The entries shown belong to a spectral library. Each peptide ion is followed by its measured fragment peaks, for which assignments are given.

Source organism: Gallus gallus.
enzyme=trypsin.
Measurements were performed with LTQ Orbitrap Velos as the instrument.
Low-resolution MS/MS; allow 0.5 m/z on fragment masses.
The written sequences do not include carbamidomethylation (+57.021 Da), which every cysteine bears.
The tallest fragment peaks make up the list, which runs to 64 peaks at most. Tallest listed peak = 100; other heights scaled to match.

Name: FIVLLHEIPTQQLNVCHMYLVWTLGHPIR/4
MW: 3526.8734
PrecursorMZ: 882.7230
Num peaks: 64
385.29 14 y(3)
490.32 12 y(8)^2
579.33 51 y(5)
580.33 15 y(5) iso1
692.55 21 y(6)
693.42 15
736.88 11
783.77 15
793.51 57 y(7)
794.73 15
804.55 14
812.60 17
816.86 16
817.82 16
838.29 10
841.44 12
846.65 11
847.70 32
848.62 11
849.83 34
851.65 16
852.52 18 b(7)
853.53 15
855.63 77
892.77 24
913.87 12
923.56 29
936.10 12
938.75 12
941.68 17 y(15)^2
965.65 59 b(8)
966.66 29 b(8) iso1
967.87 11
976.01 14
979.61 36 y(8)
980.72 24 y(8) iso1
982.21 100
989.96 11
993.26 12
999.18 90
1019.49 21
1020.44 28
1022.84 14
1055.71 34
1056.53 13
1057.73 14
1078.74 17 y(9) or b(18)-18^2
1088.55 14
1090.09 31 y(27)^3
1090.94 24
1111.39 18
1118.75 11
1119.48 18 y(18)^2
1170.06 17
1225.80 29 b(20)^2
1226.64 29
1227.37 13
1275.61 61 b(21)^2
1276.58 28
1282.23 12 y(21)^2
1282.84 33
1283.68 13
1291.83 11 b(11)
1346.10 12
Conf.: 0.99

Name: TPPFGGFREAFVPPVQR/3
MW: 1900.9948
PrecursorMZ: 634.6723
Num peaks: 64
199.06 1
298.65 6 y(5)^2
483.82 4
499.28 4 y(4)
500.39 2
505.18 1
531.02 3 b(10)^2
541.13 2
554.89 5
568.88 30 y(15)^3
571.58 2
573.12 1
582.75 1
587.98 2
595.36 2
596.32 20 y(5)
597.32 9 y(5) iso1
598.30 2
599.67 3
600.58 2
601.29 35 y(16)^3
603.18 2
603.84 2
604.55 10 b(11)^2
607.19 2
608.24 2
645.28 2
653.54 4
654.40 20
661.02 2
695.54 3 y(6)
697.62 1
702.03 3 y(12)^2
703.20 2
708.65 2
712.35 1
715.73 3
716.70 2
717.43 2
719.21 1
722.66 2
723.42 2
730.67 8 y(13)^2
731.70 2
745.15 3
751.02 6 b(14)^2
752.21 2
753.87 2
759.72 5
761.26 1
765.41 10
770.88 3
773.24 4
774.37 6
779.02 2
780.05 21
787.66 2
798.61 2
804.34 9 y(14)^2
844.15 2
852.15 3
852.90 100 y(15)^2
854.16 2
1306.79 1
Conf.: 0.99

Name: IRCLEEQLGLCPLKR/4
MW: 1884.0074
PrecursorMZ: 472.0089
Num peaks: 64
155.13 3
258.17 6
261.30 3
305.33 4
310.25 3
319.47 5
322.89 6
336.92 12 b(5)^2
337.99 3
349.27 3
356.41 6
362.27 3
367.18 4
372.49 4
384.15 4
387.21 4
392.27 4
393.85 4
398.32 4 y(3)-18
399.62 6
401.30 12 b(6)^2
402.14 4
405.78 4
409.56 3
410.27 3
411.19 4
419.58 3
422.47 100 y(7)^2
423.39 7
430.48 5
436.42 3
437.36 5
438.48 3
441.13 3
442.00 3
442.82 7
444.21 3
445.18 4
448.18 3
478.98 29 y(8)^2
479.93 3
508.14 9
509.15 3
512.71 3
513.42 9 y(4)
521.98 28 b(8)^2
523.08 4
533.82 3
534.47 8 y(9)-17^2
535.27 3
541.32 3
543.09 27 y(9)^2
544.17 6
585.73 3
590.09 4
598.60 4
607.42 7
608.12 11
619.45 3
646.34 3
654.26 4
672.38 10 b(5)
673.39 6
801.62 3
Conf.: 0.99

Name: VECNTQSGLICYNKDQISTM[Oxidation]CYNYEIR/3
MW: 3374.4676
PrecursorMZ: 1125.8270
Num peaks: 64
417.50 13 y(3)
694.31 15 y(5)
857.69 26 y(6)
858.74 19
890.85 16
919.30 26 y(14)^2
924.77 21
953.60 24
956.51 21
959.78 13
967.86 14
976.28 44 y(15)^2
1003.65 31 b(17)-18^2
1012.97 16
1017.55 31 y(7)
1019.72 20
1039.32 21
1044.85 16
1048.91 15
1050.30 23
1084.67 14 b(10)-18
1085.76 22
1089.79 20
1090.73 47
1092.93 19
1093.79 33
1096.66 14
1100.85 17
1162.55 14
1163.24 14
1164.45 31 y(8)
1165.73 13
1191.58 14
1194.39 51 y(18)^2
1195.46 18
1201.81 13
1206.05 13
1250.87 25 y(19)^2
1279.36 40 y(20)^2
1280.37 19
1288.63 19
1290.05 21
1291.23 35
1310.10 14
1323.17 93
1323.90 15
1334.28 21
1352.70 100 y(10)
1353.83 56 y(10) iso1
1354.73 20
1379.13 24
1387.86 40
1437.44 12 y(23)^2
1438.41 30
1440.92 17
1465.78 13 y(11)
1471.50 24
1486.26 19
1494.51 40 y(24)^2
1544.68 13 b(25)^2
1574.68 25 y(25)^2
1575.68 15
1593.90 13 y(12)
1709.05 13
Conf.: 0.99

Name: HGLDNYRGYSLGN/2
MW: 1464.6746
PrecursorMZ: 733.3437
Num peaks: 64
308.28 13 b(3)
423.16 24
565.50 18
573.99 21
582.39 19
583.05 15
615.23 17
624.32 13
625.32 28
629.99 30
638.85 33 b(11)^2
639.62 41
641.12 13
651.76 14
653.07 86
659.67 17
661.62 22
667.43 100 b(12)^2
668.08 15
671.64 19
675.39 19
676.25 42
677.19 22
679.21 22
680.64 55
683.37 17 b(6)-17
687.09 15
688.93 14
691.58 19
693.45 14
696.88 35
697.98 91
699.31 14
702.16 23
704.27 21
705.86 18
707.67 35
801.26 14
849.80 15
856.66 17 b(7)
861.04 15
861.79 13
897.04 13
922.44 30
925.91 19
929.48 17 y(8)
961.70 13
969.69 18
978.90 36
979.82 18
984.13 13
984.97 18
990.36 14
1026.63 51 y(9)-17
1043.65 22 y(9)
1077.68 13
1141.78 17
1158.65 25 y(10)
1271.92 27
1272.90 17
1311.91 31
1312.90 19
1328.77 51 y(12)
1329.96 37 y(12) iso1
Conf.: 0.99